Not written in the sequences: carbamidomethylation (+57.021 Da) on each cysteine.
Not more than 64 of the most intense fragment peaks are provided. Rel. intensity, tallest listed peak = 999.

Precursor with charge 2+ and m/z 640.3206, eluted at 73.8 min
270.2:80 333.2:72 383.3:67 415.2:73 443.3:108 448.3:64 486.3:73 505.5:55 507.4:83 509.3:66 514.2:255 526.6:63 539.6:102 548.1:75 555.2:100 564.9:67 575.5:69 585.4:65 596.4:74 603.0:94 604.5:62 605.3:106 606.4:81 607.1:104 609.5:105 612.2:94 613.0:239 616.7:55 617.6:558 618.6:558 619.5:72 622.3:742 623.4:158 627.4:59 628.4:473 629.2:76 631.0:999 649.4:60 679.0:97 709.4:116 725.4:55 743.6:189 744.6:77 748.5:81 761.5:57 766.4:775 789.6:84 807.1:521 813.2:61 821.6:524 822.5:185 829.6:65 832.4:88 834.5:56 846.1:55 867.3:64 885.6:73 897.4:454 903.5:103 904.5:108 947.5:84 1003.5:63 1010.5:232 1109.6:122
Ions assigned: 631.0 -> parent-H2O++, 766.4 -> y(7), 622.3 -> y(5), 897.4 -> y(8), 514.2 -> b(5), 1010.5 -> y(9), 623.4 -> y(5) isotope, 1109.6 -> y(10), 709.4 -> y(6), 605.3 -> y(5)-NH3, 555.2 -> y(10)++, 832.4 -> b(9), 947.5 -> b(10), 270.2 -> b(3), 486.3 -> a(5), 333.2 -> y(2), 383.3 -> b(4), 448.3 -> y(3)
Matches:
#1 VAVIMGSSSDWK | 0.99
Molecular formula: C56H90N14O18S
Calculated mass: 1278.6278 Da
Error: -0.9 ppm
Intensity explained: 43%
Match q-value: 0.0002
From protein: N5-carboxyaminoimidazole ribonucleotide mutase (purE, A0A0H3K7Y1)
Neutral mass: 1278.627 Da

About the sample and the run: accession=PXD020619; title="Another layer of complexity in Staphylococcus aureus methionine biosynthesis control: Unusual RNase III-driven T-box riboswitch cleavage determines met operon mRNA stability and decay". The sample derives from Staphylococcus aureus subsp. aureus str. Newman. Proteins were digested with trypsin. Precursors were fragmented using CID. MS2 resolution: low (0.5 m/z tolerance).